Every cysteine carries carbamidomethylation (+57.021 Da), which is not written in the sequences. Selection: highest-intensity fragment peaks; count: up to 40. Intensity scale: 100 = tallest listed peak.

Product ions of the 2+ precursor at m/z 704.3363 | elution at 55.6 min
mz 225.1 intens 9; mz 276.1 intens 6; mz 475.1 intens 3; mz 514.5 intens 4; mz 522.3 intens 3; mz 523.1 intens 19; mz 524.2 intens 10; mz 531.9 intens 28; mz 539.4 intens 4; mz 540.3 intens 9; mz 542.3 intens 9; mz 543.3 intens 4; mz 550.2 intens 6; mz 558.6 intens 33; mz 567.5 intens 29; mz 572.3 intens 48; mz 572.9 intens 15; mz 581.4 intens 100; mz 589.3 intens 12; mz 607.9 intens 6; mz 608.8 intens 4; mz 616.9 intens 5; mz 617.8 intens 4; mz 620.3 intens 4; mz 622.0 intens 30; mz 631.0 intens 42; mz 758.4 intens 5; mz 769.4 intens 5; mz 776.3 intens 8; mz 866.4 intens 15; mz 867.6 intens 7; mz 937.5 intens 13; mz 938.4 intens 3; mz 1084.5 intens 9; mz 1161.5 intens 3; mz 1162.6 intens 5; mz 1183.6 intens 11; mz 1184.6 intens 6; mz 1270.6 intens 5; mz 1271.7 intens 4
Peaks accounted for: 769.4 y7; 866.4 y8 +P; 937.5 y9 +A; 1084.5 y10 +F; 1183.6 y11 +V; 1270.6 y12 +S; 225.1 b2 +HS; 542.3 b5 +VFA; 776.3 b7 +PH; 531.9 b10++ +GDN; 1161.5 b11 +V; 581.4 b11++; 631.0 b12++ +V; 758.4 b7-H2O; 572.3 b11-H2O++; 622.0 b12-H2O++; 543.3 b5 isotope; 938.4 y9 isotope; 1184.6 y11 isotope; 1271.7 y12 isotope
Peptide candidates:
1) HSVFAPHGDNVVE [99%]
PTMs: none
Calculated mass: 1406.6579 Da
Error: +0.1 ppm
Share of listed intensity explained: 65%
Bonds covered: 10 of 12
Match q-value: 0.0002
From protein: Probable lysophospholipase 3 (plb3, O13857)
Residues: 209-221
Species: Schizosaccharomyces pombe
Residues whose order the peaks leave open: G8-N10

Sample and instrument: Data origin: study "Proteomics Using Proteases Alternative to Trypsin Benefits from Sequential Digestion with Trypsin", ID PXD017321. Organism of origin: Schizosaccharomyces pombe OY26. Conditions of this sample: strain: oy26; material: whole cell lysate; extract: in-gel digest with GluC. The peptides come from proteins digested with Glu-C. Peptides were fragmented with CID and the spectra were recorded on LTQ Orbitrap Elite. MS2 resolution: low (0.5 m/z tolerance).